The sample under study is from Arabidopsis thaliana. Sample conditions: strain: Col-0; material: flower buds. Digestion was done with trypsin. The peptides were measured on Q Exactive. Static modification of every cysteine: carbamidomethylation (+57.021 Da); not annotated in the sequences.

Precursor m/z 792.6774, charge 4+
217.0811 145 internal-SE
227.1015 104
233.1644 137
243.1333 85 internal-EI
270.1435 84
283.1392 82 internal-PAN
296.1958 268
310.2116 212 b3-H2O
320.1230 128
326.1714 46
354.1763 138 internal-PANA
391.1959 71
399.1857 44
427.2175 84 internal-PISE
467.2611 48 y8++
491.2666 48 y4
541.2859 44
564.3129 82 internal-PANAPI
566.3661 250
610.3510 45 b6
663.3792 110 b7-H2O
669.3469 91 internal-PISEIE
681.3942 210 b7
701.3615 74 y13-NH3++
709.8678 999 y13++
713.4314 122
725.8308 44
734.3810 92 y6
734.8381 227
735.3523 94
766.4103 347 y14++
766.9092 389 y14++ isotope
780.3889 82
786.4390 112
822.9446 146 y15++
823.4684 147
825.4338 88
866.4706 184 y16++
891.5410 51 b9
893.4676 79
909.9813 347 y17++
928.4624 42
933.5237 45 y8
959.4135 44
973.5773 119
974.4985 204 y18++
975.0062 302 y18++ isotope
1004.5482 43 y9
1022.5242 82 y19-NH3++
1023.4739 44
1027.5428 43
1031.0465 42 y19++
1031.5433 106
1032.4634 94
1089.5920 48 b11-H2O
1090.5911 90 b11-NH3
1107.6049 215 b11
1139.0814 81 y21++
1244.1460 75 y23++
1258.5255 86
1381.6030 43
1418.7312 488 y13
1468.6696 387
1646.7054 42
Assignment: ITLPANAPISEIESSLLPSTEAAKKDACLK (prob. 90%)
Mods: only the fixed ones
Precursor mass error: +0.3 ppm
Cleavages seen: 14 of 29
Measured neutral mass: 3166.680 Da